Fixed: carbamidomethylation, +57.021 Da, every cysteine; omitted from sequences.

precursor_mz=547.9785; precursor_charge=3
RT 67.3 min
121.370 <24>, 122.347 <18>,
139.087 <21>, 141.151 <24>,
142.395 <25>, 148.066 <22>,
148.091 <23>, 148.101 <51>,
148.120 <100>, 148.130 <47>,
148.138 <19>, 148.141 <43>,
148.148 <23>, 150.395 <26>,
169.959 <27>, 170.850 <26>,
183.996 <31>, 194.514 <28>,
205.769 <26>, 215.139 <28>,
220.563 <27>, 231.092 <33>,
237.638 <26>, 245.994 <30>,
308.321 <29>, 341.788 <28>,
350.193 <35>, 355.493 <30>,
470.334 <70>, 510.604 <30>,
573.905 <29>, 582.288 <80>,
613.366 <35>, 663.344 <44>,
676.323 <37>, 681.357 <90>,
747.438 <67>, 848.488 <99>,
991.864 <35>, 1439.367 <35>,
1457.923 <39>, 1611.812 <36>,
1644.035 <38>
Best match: not identified
Observed mass: 1640.914 Da

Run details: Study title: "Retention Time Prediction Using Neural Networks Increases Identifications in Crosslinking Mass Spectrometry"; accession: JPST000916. The sample was prepared from Escherichia coli. E. coli K-12 lysate SEC-fractionated, crosslinked with DSS, pooled, reduced/alkylated, LysC/trypsin digested, SCX and hSAX fractionated; nano-RP C18 50 cm LC, Q Exactive HF (or Fusion Lumos), top10 stepped-HCD, precursors z=3-6. The digesting enzyme was trypsin.